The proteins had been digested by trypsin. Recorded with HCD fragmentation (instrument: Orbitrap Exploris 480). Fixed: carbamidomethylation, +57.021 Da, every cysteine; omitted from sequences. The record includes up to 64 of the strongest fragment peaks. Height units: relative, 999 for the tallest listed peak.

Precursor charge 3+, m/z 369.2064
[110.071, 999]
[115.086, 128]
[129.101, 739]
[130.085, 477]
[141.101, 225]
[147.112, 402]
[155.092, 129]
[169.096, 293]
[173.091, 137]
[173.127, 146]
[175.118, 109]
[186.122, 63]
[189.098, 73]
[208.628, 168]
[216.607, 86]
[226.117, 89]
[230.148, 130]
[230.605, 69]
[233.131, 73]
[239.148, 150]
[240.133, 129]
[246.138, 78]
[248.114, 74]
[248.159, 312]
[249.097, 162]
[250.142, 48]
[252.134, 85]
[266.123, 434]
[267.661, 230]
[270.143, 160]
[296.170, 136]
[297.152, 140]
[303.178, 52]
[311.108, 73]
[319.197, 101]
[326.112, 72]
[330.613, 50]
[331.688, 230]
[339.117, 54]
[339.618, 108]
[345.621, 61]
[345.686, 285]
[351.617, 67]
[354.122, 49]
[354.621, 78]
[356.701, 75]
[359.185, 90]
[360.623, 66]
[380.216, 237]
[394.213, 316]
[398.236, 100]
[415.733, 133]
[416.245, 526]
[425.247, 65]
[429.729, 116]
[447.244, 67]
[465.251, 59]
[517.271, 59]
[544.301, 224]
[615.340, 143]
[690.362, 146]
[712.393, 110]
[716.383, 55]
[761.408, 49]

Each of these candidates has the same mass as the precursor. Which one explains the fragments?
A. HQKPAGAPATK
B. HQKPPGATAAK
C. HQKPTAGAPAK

Best fit: A
How many b and y ions does each candidate match? 15 for A, 8 for B and 7 for C.

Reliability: high, 99%
Peak identities:
mz,ion
110.071,imm H
129.101,y1-H2O
130.085,y1-NH3
141.101,internal-PA-CO
147.112,y1
169.096,internal-PA
173.091,internal-AT
189.098,b3-NH3²⁺
208.628,y4²⁺
226.117,internal-PAG
230.148,y2-H2O
240.133,internal-APA
246.138,b4²⁺
248.114,b2-H2O
248.159,y2
249.097,b2-NH3
252.134,internal-PAT-H2O
266.123,b2
270.143,internal-PAT
297.152,internal-PAGA
319.197,y3
345.686,b7²⁺
356.701,y8²⁺
394.213,b3
398.236,y4-H2O
416.245,y4
425.247,internal-QKPA
429.729,b9²⁺
544.301,y6
615.340,y7
690.362,b7
712.393,y8